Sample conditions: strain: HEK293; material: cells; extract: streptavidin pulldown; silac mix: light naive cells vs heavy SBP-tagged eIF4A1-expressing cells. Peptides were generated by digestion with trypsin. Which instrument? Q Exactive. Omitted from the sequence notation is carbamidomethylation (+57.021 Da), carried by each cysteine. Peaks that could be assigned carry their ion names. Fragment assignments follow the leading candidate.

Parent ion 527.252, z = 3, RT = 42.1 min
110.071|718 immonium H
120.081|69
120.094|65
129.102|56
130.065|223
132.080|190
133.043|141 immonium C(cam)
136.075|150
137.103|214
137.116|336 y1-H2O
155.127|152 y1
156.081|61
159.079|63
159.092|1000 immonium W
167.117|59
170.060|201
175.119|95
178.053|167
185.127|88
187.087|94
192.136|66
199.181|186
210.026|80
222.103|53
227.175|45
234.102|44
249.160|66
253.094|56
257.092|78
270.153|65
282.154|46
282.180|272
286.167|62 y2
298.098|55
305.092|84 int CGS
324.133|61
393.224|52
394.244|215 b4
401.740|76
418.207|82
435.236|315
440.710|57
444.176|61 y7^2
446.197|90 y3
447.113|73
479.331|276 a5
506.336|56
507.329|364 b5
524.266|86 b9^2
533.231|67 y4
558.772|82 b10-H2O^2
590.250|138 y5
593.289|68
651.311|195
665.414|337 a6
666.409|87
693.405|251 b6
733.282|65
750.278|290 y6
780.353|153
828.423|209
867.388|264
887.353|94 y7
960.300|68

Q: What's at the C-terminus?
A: K (lysine).

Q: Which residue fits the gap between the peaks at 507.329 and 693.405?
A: The spacing comes out at 186.076. That corresponds to tryptophan (W), residue mass 186.079.

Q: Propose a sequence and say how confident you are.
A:
- R[+10.0083]AVGIWHCGSCMK[+8.0142] | 99%